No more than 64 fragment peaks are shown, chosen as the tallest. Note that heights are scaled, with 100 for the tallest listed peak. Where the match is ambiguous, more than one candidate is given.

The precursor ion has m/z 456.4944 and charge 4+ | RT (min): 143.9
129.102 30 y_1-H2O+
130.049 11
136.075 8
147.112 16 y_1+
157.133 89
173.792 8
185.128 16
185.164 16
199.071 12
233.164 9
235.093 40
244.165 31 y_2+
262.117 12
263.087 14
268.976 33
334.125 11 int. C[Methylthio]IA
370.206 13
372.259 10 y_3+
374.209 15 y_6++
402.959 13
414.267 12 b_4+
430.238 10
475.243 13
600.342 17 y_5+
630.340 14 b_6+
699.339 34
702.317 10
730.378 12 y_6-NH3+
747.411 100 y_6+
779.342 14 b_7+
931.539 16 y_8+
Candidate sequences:
1) KTALSEC[Methylthio]IAIFNNKPK - 99%
Chemical formula: C80H135N21O23S2
Monoisotopic mass: 1821.9481 Da
Share of listed intensity explained: 45%
Protein: ADP-ribosylation factor guanine nucleotide-exchange factor SEC7 (SEC7, P11075)
Protein positions: 828-843
Residues whose order the peaks leave open: K1-L4, S5-E6, A9-I10

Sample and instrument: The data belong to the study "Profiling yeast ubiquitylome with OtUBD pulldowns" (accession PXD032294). The sample originates from Saccharomyces cerevisiae. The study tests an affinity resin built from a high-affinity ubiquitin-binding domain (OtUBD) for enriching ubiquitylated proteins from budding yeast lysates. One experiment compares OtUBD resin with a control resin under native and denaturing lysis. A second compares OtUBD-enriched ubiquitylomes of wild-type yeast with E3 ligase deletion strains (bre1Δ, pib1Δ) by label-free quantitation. Sample conditions: material: whole cell lysate, affinity pulldown eluate; medium: YPD; time: mid-exponential phase. Peptides were produced with trypsin as the protease. The instrument was Q Exactive.